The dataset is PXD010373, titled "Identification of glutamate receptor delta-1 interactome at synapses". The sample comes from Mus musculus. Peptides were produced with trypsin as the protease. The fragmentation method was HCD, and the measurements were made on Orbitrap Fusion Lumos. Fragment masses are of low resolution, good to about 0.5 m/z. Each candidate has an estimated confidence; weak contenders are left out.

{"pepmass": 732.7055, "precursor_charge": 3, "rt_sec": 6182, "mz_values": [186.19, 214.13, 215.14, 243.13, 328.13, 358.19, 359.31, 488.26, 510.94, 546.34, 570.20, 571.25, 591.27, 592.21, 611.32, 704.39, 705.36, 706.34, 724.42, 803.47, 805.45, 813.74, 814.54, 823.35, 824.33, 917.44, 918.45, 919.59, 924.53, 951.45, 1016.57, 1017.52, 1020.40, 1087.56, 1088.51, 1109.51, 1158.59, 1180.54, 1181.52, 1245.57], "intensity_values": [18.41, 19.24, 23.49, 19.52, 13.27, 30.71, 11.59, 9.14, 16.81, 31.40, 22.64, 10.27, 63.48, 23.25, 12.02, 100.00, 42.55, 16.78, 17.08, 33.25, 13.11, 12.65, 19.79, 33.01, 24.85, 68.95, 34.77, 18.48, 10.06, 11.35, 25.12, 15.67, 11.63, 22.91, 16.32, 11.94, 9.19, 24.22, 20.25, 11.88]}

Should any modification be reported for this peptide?
Negative.

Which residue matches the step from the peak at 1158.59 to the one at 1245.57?
The difference is 86.98, which corresponds to serine (S), residue mass 87.03.

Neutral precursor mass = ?
2195.095 Da [(m/z − 1.00728) × 3].

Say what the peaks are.
* 488.26 = y4
* 591.27 = y5
* 704.39 = y6
* 803.47 = y7
* 917.44 = y8
* 1016.57 = y9
* 1087.56 = y10
* 1158.59 = y11
* 1245.57 = y12
* 813.74 = y16 2+
* 243.13 = b2
* 358.19 = b3
* 570.20 = b5
* 724.42 = b7
* 823.35 = b8
* 951.45 = b9
* 1109.51 = b11
* 1180.54 = b12
* 510.94 = b10-H2O 2+
* 546.34 = b11-H2O 2+
* 215.14 = a2
* 571.25 = b5 M+1
* 592.21 = y5 M+1
* 705.36 = y6 M+1
* 918.45 = y8 M+1
* 1017.52 = y9 M+1
* 1088.51 = y10 M+1
* 1181.52 = b12 M+1

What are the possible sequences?
LEDPDPGVQSAAVNVICELAR [confident]

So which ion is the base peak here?
m/z 704.39 is y6: the last 6 residues (ICELAR), charge 1+.